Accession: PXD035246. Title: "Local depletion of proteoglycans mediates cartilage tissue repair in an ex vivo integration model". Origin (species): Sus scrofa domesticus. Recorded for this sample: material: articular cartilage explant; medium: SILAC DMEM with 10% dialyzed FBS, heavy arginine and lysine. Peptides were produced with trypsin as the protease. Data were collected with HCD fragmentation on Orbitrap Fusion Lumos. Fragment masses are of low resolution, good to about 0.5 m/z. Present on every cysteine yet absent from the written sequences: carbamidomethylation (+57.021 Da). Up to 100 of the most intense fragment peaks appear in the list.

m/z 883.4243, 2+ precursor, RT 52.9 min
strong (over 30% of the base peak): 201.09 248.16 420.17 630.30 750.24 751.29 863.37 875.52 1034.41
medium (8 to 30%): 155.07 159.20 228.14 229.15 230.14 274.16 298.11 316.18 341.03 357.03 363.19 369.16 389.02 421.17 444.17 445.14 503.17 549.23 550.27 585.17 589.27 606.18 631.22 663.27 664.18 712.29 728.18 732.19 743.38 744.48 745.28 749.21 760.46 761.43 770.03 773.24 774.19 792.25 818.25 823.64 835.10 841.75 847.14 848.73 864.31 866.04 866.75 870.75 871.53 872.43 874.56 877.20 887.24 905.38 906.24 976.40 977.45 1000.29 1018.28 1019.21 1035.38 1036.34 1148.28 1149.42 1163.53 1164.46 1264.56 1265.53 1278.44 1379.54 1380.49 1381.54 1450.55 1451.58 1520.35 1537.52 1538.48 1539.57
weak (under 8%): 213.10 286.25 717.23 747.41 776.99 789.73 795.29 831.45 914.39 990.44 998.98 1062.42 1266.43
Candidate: DLSADTEYQISVSAMK[Label:13C(6)15N(2)] (confidence 99%)
Modifications: a heavy SILAC label on K16
Elemental formula: C68[13C]6H120N16[15N]2O29S
Calculated mass: 1764.8331 Da
Mass error: +0.5 ppm
Explained intensity: 26%
Annotation: 155.07 [y1] | 286.25 [y2] | 357.03 [y3] | 444.17 [y4] | 630.30 [y6] | 743.38 [y7] | 1034.41 [y9] | 1163.53 [y10] | 1264.56 [y11] | 1379.54 [y12] | 1450.55 [y13] | 1537.52 [y14] | 229.15 [b2] | 316.18 [b3] | 732.19 [b7] | 298.11 [b3-H2O] | 369.16 [b4-H2O] | 585.17 [b6-H2O] | 201.09 [a2] | 874.56 [prec-H2O++] | 445.14 [y4 M+1] | 631.22 [y6 M+1] | 744.48 [y7 M+1] | 1035.38 [y9 M+1] | 1380.49 [y12 M+1]